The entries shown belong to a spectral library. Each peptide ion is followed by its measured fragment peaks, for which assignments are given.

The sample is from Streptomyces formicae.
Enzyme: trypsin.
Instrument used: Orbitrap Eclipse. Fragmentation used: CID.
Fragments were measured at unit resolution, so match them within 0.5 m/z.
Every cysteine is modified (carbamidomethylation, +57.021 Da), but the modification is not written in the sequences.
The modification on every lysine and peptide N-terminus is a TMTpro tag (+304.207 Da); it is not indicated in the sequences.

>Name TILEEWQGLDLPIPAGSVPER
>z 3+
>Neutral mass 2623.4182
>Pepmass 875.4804
295.16|46
401.20|189 "y3"
402.13|62 "y3 M+1"
406.53|40
500.28|49 "y4"
538.81|47 "b6++"
595.23|40
603.03|120 "b7++"
631.30|131 "b8++"
631.81|108
636.34|59
644.26|54 "y6"
687.85|122 "b9++"
688.34|179
688.90|40
728.79|60
745.30|154
745.87|233 "b10++"
746.42|62
761.57|56 "b4"
793.30|88
802.33|999 "b11++"
812.43|505 "y8"
813.41|282 "y8 M+1"
814.38|57
814.87|47
815.42|135
827.36|53
835.15|73
839.61|45
843.66|41
853.80|41
855.40|68
857.77|200
858.39|84
890.55|98 "b5"
896.48|183
906.99|65 "b13++"
907.48|118
908.04|50
991.49|61
1022.58|472 "y10"
1023.58|340 "y10 M+1"
1024.52|80
1076.55|77 "b6"
1077.54|44 "b6 M+1"
1103.59|50 "b18-H2O++"
1104.00|120
1104.54|107
1135.64|51 "y11"
1136.59|53
1156.52|124
1204.56|84 "b7"
1205.58|66 "b7 M+1"
1250.71|50 "y12"
1251.60|49 "y12 M+1"
1456.69|152
1489.70|44 "b10"
1490.79|60
1602.85|109 "b11"
1603.80|133 "b11 M+1"
1812.98|73 "b13"
1813.92|103
1814.94|48
P(correct): 0.99

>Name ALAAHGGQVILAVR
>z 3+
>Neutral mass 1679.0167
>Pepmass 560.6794
337.23|80
370.17|66
370.73|159
376.24|89 "b1"
384.67|440 "b5++"
385.19|148
413.23|416 "b6++"
413.76|97
441.75|269 "b7++"
450.25|84
451.31|260
452.34|92
458.32|134 "y4"
460.78|84
461.28|160
469.70|68
470.20|129
489.32|143 "b2"
505.83|685 "b8++"
506.38|122
525.21|563 "y10++"
525.80|531
532.42|126 "a3"
534.44|249
536.57|95
539.99|95
541.37|369
541.91|87
543.24|314
543.83|148
546.01|178
546.83|88
548.27|148
548.76|514
551.71|142
554.53|458
555.02|255
571.41|284 "y5"
605.80|92
606.30|134
611.84|204 "b10++"
612.35|75
616.08|111
631.41|999 "b4"
632.32|215 "b4 M+1"
668.33|128 "b11++"
668.95|118
670.52|241 "y6"
671.50|68 "y6 M+1"
703.95|195 "b12++"
704.47|65
739.45|62
753.38|127 "b13++"
753.93|65
760.35|72
760.83|61
761.90|283
762.39|240
762.87|110
798.47|111 "y7"
855.57|305 "y8"
856.49|104 "y8 M+1"
912.54|960 "y9"
913.53|266 "y9 M+1"
P(correct): 0.99

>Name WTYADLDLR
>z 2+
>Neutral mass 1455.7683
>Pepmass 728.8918
270.15|11
271.30|28 "y2-NH3"
288.17|500 "y2"
289.18|30
305.17|15
463.26|16
465.24|13
491.29|68 "b1"
516.30|187 "y4"
517.30|14 "y4 M+1"
574.05|12
592.43|31 "b2"
597.14|12
661.26|12
671.76|12
672.31|28
694.03|22
702.47|67 "y6"
703.17|16
706.93|21
716.73|16
719.89|35 "p-H2O++"
720.41|19
755.50|20
780.51|11
784.07|10
826.35|27 "b4"
865.34|19
941.48|301 "b5"
942.21|11
942.58|21
946.48|13
947.63|10
966.49|77 "y8"
967.31|13 "y8 M+1"
981.52|12
1014.46|12
1054.49|29 "b6"
1151.57|11
1152.50|13
1168.67|16
1169.09|11
1169.56|999 "b7"
1170.53|118 "b7 M+1"
1227.55|23
1282.61|32 "b8"
1283.69|11 "b8 M+1"
1295.58|44
1296.61|94
1297.67|61
1298.51|41
1299.56|64
1300.62|58
1301.33|11
1301.67|67
1302.65|78
1303.11|14
1326.57|11
P(correct): 0.99

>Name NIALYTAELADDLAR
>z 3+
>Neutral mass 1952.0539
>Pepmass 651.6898
246.18|84 "y2"
247.10|64
302.10|57
359.25|40 "y3"
418.16|33
440.19|69
451.35|95
452.30|39
474.26|99 "y4"
481.70|113
482.17|53
490.81|145 "b6++"
491.31|42
517.26|416 "b7-H2O++"
517.82|106
526.24|227 "b7++"
526.85|39
528.76|32
531.29|33
537.76|64 "y10++"
581.76|110 "b8-H2O++"
582.31|49
589.30|413 "y5"
590.14|102 "y5 M+1"
590.89|999 "b8++"
595.30|93
599.25|38
603.03|205
610.40|40
616.31|53
619.20|34
629.76|43
631.27|34
633.35|78
636.05|61
639.65|36
640.03|81
642.25|33
642.78|51
660.33|431 "y6"
661.21|76 "y6 M+1"
674.25|41
682.83|377 "b10++"
683.36|138
694.41|33
716.41|167 "b4"
731.39|35
769.38|86
773.45|178 "y7"
774.41|39 "y7 M+1"
797.91|59 "b12++"
798.40|35
845.40|37
854.55|670 "b13++"
868.45|50
879.53|168 "b5"
880.61|40 "b5 M+1"
884.35|35
889.94|270 "b14++"
890.46|96
902.45|140 "y8"
903.38|50 "y8 M+1"
973.47|59 "y9"
980.44|57
P(correct): 0.99

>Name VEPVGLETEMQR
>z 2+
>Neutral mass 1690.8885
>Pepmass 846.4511
376.30|182 "a1"
404.26|428 "b1"
474.20|135
475.27|70
505.36|103 "a2"
510.11|54
532.31|191
533.31|350 "b2"
603.41|364
604.36|263
664.28|214 "y5"
701.41|66 "a4"
729.36|185 "b4"
745.25|69
772.90|55
773.32|337
785.76|117
786.43|439 "b5"
793.24|55 "y6"
802.34|98
817.33|118
824.61|82
825.05|65
828.43|117
829.40|135
837.48|248 "p-H2O++"
837.98|193
874.36|73
875.49|117
899.43|107 "b6"
963.29|93
963.73|85
1028.65|210 "b7"
1061.49|111
1088.64|306
1089.46|201
1089.78|79
1159.60|917 "y10"
1160.45|314 "y10 M+1"
1217.79|67
1218.57|134
1258.65|167 "b9"
1270.50|138
1271.55|74
1287.68|180
1288.67|999 "y11"
1289.60|254 "y11 M+1"
1387.65|98
1389.66|65 "b10"
1462.71|275
1463.74|60
1514.76|86
1517.84|305 "b11"
1530.73|289
1531.79|980
1532.77|196
1533.84|224
1534.76|911
1535.71|521
1536.10|101
1536.68|407
1537.78|406
1538.75|71
1561.74|77
P(correct): 0.99